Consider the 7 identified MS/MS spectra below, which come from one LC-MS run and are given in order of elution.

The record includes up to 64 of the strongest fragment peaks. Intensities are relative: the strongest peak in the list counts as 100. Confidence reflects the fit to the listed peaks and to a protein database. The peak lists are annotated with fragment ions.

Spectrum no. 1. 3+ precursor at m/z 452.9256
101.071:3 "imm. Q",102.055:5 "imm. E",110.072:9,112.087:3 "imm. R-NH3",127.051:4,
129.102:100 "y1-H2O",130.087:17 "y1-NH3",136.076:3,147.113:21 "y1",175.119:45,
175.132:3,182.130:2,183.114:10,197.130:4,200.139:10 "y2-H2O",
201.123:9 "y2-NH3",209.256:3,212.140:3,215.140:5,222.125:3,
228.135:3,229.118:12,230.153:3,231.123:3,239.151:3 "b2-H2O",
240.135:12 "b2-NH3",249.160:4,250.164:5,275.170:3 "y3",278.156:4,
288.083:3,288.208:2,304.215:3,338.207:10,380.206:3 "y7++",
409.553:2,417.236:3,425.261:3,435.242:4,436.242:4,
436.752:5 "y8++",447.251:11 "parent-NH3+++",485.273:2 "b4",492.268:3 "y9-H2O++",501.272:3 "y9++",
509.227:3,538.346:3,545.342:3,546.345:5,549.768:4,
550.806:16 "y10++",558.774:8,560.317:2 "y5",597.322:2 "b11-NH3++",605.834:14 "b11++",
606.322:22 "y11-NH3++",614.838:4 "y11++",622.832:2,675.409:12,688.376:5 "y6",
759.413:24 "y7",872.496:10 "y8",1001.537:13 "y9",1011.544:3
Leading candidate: KQVEIAQREGAK
Conf.: very strong, 99%
Mass error: +2.1 ppm

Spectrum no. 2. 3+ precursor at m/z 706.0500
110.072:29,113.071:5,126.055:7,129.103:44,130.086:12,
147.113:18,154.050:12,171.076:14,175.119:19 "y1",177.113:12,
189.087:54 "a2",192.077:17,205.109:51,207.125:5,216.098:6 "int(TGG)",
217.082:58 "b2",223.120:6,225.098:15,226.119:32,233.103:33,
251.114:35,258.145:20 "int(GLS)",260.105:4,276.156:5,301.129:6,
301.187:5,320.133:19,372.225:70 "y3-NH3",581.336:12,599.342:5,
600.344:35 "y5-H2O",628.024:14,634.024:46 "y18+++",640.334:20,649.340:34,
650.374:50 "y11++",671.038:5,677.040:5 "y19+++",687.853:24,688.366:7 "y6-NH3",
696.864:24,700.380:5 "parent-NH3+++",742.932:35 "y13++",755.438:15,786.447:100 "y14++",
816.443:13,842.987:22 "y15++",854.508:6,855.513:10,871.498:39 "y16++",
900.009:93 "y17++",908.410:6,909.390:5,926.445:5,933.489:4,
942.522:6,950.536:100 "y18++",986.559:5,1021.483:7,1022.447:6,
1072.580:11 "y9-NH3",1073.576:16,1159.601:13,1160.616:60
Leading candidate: SETGGLSGKPLRDLSTQTIR
Conf.: strong, 90%
Mass error: -0.1 ppm

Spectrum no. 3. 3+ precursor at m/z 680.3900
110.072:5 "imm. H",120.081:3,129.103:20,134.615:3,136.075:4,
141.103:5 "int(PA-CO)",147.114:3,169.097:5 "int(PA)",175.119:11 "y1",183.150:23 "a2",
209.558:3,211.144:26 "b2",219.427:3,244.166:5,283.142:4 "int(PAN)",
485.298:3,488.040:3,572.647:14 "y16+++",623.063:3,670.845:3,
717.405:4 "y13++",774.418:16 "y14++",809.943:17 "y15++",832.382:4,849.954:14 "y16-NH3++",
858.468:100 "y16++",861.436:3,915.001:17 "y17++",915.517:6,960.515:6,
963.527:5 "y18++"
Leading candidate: IPLPANAPVAEQVSALHRR
Conf.: strong, 90%
Mass error: +2.2 ppm

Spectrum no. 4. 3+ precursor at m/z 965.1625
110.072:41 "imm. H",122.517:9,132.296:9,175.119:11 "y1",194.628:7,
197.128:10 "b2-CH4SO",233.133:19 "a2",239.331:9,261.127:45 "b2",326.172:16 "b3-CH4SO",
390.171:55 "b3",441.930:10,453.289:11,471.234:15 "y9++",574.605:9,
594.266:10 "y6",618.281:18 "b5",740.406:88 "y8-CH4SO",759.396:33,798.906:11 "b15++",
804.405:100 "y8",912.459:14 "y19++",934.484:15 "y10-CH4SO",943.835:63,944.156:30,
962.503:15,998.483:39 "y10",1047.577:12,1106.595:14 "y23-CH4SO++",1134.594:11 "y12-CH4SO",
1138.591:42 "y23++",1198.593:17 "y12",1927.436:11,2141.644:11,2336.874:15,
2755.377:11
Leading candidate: M(ox)LEIDPQKVNINGGAVSLGHPIGM(ox)SGAR
Conf.: strong, 90%
Mass error: +2.4 ppm

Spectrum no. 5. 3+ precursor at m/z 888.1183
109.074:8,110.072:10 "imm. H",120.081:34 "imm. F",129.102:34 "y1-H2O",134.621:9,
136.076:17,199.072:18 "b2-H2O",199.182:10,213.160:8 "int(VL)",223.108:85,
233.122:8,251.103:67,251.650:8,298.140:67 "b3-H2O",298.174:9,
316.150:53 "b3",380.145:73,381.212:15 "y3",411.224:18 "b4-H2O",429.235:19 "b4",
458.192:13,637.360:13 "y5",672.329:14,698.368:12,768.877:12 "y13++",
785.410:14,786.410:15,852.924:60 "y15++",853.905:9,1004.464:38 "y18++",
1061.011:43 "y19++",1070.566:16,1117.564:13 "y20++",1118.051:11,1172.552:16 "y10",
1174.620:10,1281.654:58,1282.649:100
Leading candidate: ESVLIISTDPAHNISDAFDQKFSK
Conf.: strong, 90%
Mass error: +1.7 ppm

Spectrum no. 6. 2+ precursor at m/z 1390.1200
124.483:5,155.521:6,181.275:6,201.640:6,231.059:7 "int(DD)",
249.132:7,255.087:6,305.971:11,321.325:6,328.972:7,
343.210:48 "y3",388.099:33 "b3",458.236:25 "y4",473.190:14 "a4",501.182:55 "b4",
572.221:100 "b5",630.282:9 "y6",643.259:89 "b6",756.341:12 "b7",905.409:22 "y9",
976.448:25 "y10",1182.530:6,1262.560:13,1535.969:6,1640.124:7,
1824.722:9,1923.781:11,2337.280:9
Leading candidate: (ac)-DDDIAALVVDNGSGMC(cam)KAGFAGDDAPR
Conf.: strong, 90%
Mass error: +1.1 ppm

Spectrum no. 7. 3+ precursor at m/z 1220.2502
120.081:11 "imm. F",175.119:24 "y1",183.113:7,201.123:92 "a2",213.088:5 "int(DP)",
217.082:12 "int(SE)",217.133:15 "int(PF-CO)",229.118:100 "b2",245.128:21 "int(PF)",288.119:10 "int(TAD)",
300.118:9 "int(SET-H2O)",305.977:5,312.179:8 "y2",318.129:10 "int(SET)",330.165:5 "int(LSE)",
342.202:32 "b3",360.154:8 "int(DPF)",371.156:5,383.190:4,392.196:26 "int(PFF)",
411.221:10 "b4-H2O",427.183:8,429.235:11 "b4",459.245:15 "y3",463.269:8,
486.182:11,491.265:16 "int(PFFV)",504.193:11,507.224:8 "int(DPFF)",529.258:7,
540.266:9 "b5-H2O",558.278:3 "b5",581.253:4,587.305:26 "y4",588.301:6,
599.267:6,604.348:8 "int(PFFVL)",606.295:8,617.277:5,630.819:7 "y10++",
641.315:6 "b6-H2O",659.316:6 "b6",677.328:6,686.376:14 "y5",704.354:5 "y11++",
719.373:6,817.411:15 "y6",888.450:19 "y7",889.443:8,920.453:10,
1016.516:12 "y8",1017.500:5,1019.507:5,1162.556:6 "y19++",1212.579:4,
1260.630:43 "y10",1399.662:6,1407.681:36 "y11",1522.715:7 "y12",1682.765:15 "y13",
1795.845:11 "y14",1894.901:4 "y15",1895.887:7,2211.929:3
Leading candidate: DLLSETADPFFVLNSDVIC(cam)DFPFQAMVQFHR
Conf.: very strong, 99%
Mass error: +0.4 ppm

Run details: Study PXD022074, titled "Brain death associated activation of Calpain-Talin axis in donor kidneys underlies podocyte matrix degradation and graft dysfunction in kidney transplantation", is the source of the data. Sample organism: Homo sapiens. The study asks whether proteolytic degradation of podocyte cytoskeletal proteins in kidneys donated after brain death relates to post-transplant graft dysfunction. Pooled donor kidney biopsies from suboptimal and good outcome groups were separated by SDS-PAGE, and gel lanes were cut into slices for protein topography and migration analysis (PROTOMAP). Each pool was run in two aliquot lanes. Protease: trypsin. For these measurements the instrument was Q Exactive HF.